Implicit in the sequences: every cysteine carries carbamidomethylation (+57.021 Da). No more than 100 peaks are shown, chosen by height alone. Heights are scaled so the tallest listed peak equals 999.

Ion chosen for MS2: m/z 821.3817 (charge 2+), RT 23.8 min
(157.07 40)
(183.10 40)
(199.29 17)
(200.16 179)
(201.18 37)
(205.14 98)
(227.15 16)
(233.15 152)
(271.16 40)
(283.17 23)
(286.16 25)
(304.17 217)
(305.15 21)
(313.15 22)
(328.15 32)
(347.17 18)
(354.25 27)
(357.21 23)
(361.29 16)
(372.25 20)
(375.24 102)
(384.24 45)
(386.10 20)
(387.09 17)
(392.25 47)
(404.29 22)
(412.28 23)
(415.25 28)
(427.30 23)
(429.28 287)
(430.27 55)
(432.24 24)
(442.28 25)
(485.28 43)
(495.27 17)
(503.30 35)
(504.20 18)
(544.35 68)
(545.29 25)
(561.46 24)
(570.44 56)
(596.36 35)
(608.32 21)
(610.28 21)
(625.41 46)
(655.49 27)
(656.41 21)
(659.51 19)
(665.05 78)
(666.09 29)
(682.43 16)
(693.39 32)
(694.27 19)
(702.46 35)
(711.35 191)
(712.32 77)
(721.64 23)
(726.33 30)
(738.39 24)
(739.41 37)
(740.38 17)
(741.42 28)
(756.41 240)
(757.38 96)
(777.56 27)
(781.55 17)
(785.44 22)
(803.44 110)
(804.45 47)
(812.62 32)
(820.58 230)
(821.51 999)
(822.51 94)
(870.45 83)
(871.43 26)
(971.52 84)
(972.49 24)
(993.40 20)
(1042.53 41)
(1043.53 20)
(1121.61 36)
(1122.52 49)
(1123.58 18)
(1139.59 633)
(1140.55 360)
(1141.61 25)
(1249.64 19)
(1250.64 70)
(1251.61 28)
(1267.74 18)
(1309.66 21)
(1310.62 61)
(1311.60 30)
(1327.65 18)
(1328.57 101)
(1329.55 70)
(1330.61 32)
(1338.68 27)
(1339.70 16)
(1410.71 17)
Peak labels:
y4: 429.28
y5: 544.35
y7: 756.41
y8: 870.45
y9: 971.52
y10: 1042.53
y11: 1139.59
y11++: 570.44
y12: 1267.74
y13: 1338.68
b2: 233.15
b3: 304.17
b4: 375.24
b5: 503.30
b13: 1310.62
y2-H2O: 200.16
y4-NH3: 412.28
y7-H2O: 738.39
y7-NH3: 739.41
y11-H2O: 1121.61
y11-NH3: 1122.52
y12-H2O: 1249.64
y12-NH3: 1250.64
b3-H2O: 286.16
b4-H2O: 357.21
b5-H2O: 485.28
a2: 205.14
a4: 347.17
y4 isotope: 430.27
y5 isotope: 545.29
y7-NH3 isotope: 740.38
y7 isotope: 757.38
y8 isotope: 871.43
y9 isotope: 972.49
y10 isotope: 1043.53
y11-NH3 isotope: 1123.58
y11 isotope: 1140.55
y12-NH3 isotope: 1251.61
b13 isotope: 1311.60
y13 isotope: 1339.70
Sequences that fit:
1) TMAAQPATNPDDPNAK (very strong, 99%)
Modified residues: none
Molecular formula: C67H108N20O26S
Calculated monoisotopic mass: 1640.7464 Da
Error: +1.5 ppm
Explained intensity: 51%
Bonds covered: 11 of 15
Observed mass: 1640.749 Da
Residues the ladder does not order: T1-M2, P10-D11, N14-K16

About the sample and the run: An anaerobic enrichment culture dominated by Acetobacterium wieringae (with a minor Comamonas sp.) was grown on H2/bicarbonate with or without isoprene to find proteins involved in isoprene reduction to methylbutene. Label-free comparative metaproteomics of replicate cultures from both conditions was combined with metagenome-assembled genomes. Conditions of this sample: organism: enrichment culture (Acetobacterium wieringae and Comamonas sp.); material: cells; medium: H2/bicarbonate minimal medium; treatment: isoprene; time: 10 days. Digestion of the proteins employed trypsin. Peptides were fragmented with HCD and the spectra were recorded on Orbitrap Fusion Lumos. Fragments were measured at unit resolution, so match them within 0.5 m/z.